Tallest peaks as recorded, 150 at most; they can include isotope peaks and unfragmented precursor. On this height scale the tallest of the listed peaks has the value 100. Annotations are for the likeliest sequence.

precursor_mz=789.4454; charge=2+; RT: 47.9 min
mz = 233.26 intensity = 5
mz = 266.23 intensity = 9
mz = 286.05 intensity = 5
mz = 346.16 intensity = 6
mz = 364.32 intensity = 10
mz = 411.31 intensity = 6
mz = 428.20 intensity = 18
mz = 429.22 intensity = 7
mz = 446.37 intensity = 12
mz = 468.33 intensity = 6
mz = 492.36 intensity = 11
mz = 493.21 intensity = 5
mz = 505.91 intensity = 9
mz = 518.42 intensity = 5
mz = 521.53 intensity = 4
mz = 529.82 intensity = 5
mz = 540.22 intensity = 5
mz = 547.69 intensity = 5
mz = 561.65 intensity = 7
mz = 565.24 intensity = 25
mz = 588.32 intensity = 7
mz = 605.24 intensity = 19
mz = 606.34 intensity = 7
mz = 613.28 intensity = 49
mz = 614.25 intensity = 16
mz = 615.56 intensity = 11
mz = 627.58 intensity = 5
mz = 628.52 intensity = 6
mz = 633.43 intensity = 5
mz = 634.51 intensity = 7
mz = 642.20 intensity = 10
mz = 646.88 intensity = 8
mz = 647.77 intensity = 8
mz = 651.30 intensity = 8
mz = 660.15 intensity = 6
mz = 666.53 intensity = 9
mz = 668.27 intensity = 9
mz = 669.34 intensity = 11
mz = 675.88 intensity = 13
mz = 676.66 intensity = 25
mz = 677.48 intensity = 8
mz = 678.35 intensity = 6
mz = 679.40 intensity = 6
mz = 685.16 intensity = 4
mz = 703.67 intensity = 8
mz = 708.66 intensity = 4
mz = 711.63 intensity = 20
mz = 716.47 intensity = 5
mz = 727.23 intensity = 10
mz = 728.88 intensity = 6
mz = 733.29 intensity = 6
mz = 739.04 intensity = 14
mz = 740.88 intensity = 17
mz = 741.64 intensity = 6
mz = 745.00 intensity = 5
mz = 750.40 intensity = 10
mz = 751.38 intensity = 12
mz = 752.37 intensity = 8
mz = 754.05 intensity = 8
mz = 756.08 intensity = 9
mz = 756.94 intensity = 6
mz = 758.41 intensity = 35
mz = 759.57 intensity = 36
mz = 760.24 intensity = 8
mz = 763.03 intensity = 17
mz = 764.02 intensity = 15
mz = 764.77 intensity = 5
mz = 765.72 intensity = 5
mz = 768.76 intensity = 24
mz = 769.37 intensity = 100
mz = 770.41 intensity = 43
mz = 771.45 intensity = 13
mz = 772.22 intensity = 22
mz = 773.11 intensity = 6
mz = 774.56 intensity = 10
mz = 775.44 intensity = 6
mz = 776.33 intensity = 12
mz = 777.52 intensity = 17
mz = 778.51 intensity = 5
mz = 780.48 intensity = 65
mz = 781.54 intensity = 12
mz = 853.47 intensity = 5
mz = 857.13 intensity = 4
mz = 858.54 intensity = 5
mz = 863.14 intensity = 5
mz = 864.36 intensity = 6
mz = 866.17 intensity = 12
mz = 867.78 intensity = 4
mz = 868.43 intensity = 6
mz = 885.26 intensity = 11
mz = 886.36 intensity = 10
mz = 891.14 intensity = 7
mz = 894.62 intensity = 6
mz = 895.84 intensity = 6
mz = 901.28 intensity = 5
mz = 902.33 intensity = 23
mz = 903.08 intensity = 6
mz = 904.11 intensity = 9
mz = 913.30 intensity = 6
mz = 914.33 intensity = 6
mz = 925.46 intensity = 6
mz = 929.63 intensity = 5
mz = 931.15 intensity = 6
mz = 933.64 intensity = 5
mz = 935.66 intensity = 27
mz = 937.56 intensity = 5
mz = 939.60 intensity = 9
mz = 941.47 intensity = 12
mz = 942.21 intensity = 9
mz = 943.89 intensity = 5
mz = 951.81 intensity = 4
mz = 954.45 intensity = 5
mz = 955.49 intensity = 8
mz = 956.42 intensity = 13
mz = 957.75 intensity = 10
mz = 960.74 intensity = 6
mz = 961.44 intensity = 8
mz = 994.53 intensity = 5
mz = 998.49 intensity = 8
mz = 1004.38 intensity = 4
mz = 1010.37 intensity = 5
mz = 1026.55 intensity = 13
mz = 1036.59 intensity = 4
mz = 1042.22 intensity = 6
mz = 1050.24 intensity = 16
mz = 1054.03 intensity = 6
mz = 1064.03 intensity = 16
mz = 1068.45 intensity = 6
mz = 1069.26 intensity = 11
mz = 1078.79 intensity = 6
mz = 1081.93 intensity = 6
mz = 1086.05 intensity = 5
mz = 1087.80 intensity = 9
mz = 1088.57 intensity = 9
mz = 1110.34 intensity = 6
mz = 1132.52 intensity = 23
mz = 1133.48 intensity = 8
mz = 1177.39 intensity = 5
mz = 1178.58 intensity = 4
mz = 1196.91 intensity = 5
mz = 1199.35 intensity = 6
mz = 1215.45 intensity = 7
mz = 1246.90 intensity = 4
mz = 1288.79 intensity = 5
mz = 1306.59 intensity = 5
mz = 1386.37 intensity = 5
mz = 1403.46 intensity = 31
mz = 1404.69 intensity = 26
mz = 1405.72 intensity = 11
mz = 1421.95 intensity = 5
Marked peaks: 902.33 y7; 605.24 b5; 1132.52 b10; 1403.46 b12 +RD; 769.37 y6-H2O; 1068.45 y9-H2O; 346.16 b3-H2O; 588.32 b5-NH3; 780.48 parent-H2O^2; 606.34 b5 13C; 770.41 y6-H2O 13C; 1133.48 b10 13C
Best candidate: LLHQLADLVERDR - 98%
Bonds covered: 4 of 12 | Order not fixed by the main ion series: L1-L5, D7-E10, R11-D12

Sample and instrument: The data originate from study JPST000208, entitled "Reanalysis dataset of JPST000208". Source organism: Homo sapiens. Sample conditions: material: cultured cells; health: colorectal cancer; mixed cell lines: SW480 (non-metastatic) and SW620 (metastatic). The digesting enzyme was trypsin. The measurements were made on LTQ Orbitrap Velos. Fragment masses are of low resolution, good to about 0.5 m/z.